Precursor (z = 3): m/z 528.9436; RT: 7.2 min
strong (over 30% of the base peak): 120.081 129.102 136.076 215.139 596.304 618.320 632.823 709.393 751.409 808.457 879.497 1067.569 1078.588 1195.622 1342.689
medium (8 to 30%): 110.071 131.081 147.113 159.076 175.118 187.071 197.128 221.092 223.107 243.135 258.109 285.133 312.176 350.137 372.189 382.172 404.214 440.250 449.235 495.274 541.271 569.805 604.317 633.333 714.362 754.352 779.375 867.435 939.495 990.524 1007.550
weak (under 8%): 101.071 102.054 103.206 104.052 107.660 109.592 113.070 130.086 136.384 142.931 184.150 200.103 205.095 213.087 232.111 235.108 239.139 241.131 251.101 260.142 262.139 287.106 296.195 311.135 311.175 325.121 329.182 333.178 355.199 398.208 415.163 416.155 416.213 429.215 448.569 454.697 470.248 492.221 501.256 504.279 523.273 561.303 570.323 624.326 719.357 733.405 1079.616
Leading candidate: ELFGAGMKPIHAADK
How sure: near certain, 99%
Mods: none; Elemental formula: C71H113N19O20S; Mass error: -2.5 ppm; Intensity explained: 46%; Backbone bonds with an ion: 11 of 14; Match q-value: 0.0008; Order not fixed by the main ion series: E1-L2, G6-M7, P9-I10
Matched peaks: 102.054 -> a1, 104.052 -> imm(M), 110.071 -> imm(H), 120.081 -> imm(F), 129.102 -> y1-H2O, 130.086 -> y1-NH3, 147.113 -> y1, 159.076 -> int. AD-CO, 187.071 -> int. AD, 205.095 -> int. FG, 215.139 -> a2, 243.135 -> b2, 258.109 -> int. AAD, 260.142 -> int. MK, 262.139 -> y2, 333.178 -> y3, 372.189 -> b3-H2O, 404.214 -> y4, 429.215 -> b4-H2O, 440.250 -> y8(2+), 523.273 -> precursor-NH3(3+), 541.271 -> y5, 569.805 -> y11(2+), 618.320 -> b12-NH3(2+), 733.405 -> y7-H2O, 751.409 -> y7, 879.497 -> y8, 1067.569 -> y10, 1195.622 -> y12, 1342.689 -> y13

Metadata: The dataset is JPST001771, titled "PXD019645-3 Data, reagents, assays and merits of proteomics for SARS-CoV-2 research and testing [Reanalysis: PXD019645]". enzyme=trypsin. What were the spectra measured on? Orbitrap Fusion Lumos.